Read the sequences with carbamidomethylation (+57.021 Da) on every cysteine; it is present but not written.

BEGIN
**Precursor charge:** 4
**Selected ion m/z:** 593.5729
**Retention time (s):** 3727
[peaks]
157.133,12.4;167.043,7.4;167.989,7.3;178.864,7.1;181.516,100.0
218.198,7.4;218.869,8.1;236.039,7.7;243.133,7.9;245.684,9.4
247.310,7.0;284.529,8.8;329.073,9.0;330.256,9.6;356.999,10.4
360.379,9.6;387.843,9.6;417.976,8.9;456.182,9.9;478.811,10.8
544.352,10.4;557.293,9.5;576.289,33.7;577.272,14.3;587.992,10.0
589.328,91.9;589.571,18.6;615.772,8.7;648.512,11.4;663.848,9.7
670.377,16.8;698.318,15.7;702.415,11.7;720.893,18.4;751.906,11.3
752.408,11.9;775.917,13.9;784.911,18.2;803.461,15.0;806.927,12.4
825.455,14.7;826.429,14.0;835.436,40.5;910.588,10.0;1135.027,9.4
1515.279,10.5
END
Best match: AKLDEIAQAEKEIETINSQIK, 90%
Modified residues: none | Monoisotopic mass: 2370.2642 Da | Matched intensity: 36% | Bonds covered: 7 of 20 | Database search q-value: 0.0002 | Precursor neutral mass: 2370.262 Da | Residues whose order the peaks leave open: A1-E5, A7-Q8, A9-E12, I13-E14, N17-K21
Labelled peaks:
589.33  y(5)
835.44  b(15)²⁺
784.91  b(14)²⁺
670.38  b(6)
803.46  y(7)
826.43  b(15)-H2O²⁺
806.93  y(14)-H2O²⁺
752.41  y(13)²⁺ iso1
702.42  y(6)
751.91  y(13)²⁺
663.85  b(12)²⁺
557.29  b(5)

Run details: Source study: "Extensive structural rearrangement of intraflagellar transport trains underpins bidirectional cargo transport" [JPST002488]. Material from Chlamydomonas reinhardtii was analysed. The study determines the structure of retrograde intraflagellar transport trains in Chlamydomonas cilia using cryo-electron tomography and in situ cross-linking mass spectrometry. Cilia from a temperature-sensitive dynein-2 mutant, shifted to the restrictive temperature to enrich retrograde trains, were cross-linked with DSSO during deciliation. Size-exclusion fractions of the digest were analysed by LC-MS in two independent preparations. Sample details: strain: CC-4422 (dhc1b-3, mt+); genotype: dhc1b-3 temperature-sensitive dynein-2 heavy chain mutant; material: cilia; treatment: 34 °C for 10 hours, in situ DSSO cross-linking; medium: Tris-acetate-phosphate (TAP); extract: DSSO cross-linked peptides, size exclusion chromatography fraction; fraction: SEC C4. Protease for the digest: trypsin. Instrument: Orbitrap Eclipse.